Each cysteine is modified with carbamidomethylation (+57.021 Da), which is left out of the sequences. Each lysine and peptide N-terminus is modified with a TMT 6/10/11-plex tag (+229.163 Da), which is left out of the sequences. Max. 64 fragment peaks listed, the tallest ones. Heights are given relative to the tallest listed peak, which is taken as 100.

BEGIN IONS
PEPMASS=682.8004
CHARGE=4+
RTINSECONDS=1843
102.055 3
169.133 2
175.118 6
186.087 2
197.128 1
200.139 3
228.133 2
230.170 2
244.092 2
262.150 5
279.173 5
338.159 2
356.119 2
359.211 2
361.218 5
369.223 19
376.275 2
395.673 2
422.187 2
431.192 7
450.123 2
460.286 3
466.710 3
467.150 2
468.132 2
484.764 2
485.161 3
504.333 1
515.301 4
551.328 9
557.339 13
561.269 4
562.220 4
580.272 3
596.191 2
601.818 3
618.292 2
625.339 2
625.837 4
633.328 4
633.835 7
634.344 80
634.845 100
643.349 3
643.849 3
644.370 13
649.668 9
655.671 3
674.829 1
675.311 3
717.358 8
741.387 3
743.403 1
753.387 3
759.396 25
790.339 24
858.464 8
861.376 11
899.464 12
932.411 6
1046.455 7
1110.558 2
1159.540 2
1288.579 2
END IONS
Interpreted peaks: 175.118 [y1 +R] | 262.150 [y2 +S] | 361.218 [y3 +V] | 460.286 [y4 +V] | 557.339 [y5 +P] | 279.173 [y5^2] | 644.370 [y6 +S] | 759.396 [y7 +D] | 858.464 [y8 +V] | 359.211 [b1 +E] | 561.269 [b3 +SD] | 618.292 [b4 +G] | 675.311 [b5 +G] | 790.339 [b6 +D] | 861.376 [b7 +A] | 932.411 [b8 +A] | 1046.455 [b9 +N] | 1159.540 [b10 +L] | 1288.579 [b11 +E] | 741.387 [y7-H2O] | 244.092 [internal-GDA] | 467.150 [internal-LEGS(+79.97)] | 102.055 [imm. E] | 230.170 [cleaved tag]
Interpretation: ESDGGDAANLEGS(+79.97)DNEVDSPVVSR [99%]
Elemental formula: C103[13C]4H172N30[15N]O50P; Monoisotopic mass: 2727.1711 Da; Precursor error: +0.5 ppm; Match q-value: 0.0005; Measured neutral mass: 2727.172 Da

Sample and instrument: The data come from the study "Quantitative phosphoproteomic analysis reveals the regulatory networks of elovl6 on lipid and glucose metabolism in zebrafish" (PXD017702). Organism(s): Danio rerio. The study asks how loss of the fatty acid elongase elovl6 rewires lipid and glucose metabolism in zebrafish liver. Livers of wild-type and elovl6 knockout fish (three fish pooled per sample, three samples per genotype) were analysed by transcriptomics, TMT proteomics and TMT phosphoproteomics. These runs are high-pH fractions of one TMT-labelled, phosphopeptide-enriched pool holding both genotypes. Conditions of this sample: material: liver; extract: IMAC phosphopeptide enrichment; tmt mix: wild type and elovl6 knockout livers. Digestion was done with trypsin. The instrument in this experiment was Q Exactive Plus; ions were fragmented by HCD.